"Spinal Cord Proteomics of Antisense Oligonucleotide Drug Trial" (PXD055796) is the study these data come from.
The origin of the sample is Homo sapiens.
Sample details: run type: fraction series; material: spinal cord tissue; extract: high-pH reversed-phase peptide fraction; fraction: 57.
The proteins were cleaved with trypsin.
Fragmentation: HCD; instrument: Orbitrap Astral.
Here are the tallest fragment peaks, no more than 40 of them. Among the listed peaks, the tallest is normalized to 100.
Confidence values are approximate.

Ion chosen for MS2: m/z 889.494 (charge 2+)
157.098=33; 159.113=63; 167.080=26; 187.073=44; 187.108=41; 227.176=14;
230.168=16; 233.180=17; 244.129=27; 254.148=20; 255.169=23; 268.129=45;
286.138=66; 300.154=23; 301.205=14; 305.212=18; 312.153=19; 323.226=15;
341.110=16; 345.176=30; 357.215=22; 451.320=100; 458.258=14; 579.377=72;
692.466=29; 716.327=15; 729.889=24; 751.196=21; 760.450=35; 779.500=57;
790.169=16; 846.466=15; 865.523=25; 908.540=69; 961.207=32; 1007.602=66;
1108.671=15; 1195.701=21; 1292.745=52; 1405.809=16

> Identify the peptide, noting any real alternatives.
SVGELPSTVESLQK[TMTpro] (99%)

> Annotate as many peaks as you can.
157.10 [VG internal], 159.11 [a2], 187.07 [GE internal], 187.11 [b2], 244.13 [b3], 268.13 [VGE-H2O internal], 286.14 [VGE internal], 300.15 [GEL internal], 305.21 [cleaved tag], 451.32 [y1], 579.38 [y2], 692.47 [y3], 779.50 [y4], 908.54 [y5], 1007.60 [y6], 1108.67 [y7], 1195.70 [y8], 1292.75 [y9], 1405.81 [y10]

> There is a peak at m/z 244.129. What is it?
The ion b3 gives the peak at m/z 244.129; it corresponds to the first 3 residues (SVG), charge 1+.